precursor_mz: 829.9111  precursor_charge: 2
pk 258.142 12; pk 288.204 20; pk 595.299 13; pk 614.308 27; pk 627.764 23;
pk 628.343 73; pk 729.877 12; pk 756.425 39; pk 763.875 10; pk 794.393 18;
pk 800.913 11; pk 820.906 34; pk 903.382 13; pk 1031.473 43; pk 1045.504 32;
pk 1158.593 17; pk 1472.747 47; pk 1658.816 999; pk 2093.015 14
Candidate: AN[Deamidated]GEKIC[Carbamidomethyl]EKPQDIR
Estimated confidence: very high, 99%
Monoisotopic mass: 1657.8094 Da
Precursor mass error: -1.0 ppm
Matched intensity: 94%
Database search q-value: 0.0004
Protein match: Mucin-2 (Muc5b, E9Q5I3)
Protein's organism: Mus musculus
Neutral mass: 1657.808 Da
Matched peaks:
288.204 → y2
614.308 → b6
628.343 → y5
756.425 → y6
794.393 → y13²⁺
820.906 → prec-H2O²⁺
903.382 → b8
1031.473 → b9
1045.504 → y8
1158.593 → y9
1472.747 → y12
1658.816 → prec

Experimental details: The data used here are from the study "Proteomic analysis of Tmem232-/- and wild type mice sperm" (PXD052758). The sample was taken from Mus musculus. The peptides result from digestion with trypsin. Source instrument: timsTOF Pro. Peaks come from MaxQuant's processed lists, in which most multiply charged fragments are given as 1+.